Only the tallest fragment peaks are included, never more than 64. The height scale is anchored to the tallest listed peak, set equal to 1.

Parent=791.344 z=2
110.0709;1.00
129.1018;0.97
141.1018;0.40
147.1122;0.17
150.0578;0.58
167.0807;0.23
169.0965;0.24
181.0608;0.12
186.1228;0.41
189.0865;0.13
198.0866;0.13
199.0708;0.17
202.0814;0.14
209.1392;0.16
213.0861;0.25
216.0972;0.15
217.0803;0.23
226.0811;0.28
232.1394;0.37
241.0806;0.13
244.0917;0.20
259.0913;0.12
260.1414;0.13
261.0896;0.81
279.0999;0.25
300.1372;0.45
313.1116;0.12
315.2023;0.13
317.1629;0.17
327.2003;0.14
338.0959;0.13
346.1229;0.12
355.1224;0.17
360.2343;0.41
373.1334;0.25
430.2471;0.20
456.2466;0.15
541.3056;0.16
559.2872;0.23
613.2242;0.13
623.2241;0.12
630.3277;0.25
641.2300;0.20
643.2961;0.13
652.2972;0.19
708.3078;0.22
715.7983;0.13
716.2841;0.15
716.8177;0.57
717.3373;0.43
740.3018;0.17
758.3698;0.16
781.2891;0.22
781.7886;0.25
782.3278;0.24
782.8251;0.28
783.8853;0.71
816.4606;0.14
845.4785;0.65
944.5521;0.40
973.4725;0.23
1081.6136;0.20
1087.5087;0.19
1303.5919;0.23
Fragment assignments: 150.0578 y1; 261.0896 y2-18; 279.0999 y2; 300.1372 b2-17; 317.1629 b2; 346.1229 internal SEE; 430.2471 b3; 559.2872 b4; 630.3277 b5; 643.2961 b11-18(2+); 652.2972 b11(2+); 708.3078 b12-17(2+); 716.8177 b12(2+); 782.8251 precursor-17(2+); 973.4725 b8; 1087.5087 b9; 1303.5919 b11
Peptide call: [Carbamidomethyl]-MKLEASQQNSEEM, 0.45; else MK[Carbamidomethyl]LEASQQNSEEM, 0.25; else M[Carbamidomethyl]KLEASQQNSEEM, 0.05
Neutral mass: 1580.673 Da

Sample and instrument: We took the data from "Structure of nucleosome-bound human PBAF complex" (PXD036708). Sample from Homo sapiens. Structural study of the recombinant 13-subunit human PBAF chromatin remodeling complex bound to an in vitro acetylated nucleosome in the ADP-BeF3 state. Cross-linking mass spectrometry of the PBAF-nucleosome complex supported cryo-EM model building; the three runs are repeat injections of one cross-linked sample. Sample conditions: strain: Expi293F; material: purified recombinant PBAF complex bound to acetylated nucleosome; treatment: DSS cross-linking with ADP-BeF3. Enzyme: trypsin. The instrument in this experiment was Q Exactive; ions were fragmented by HCD.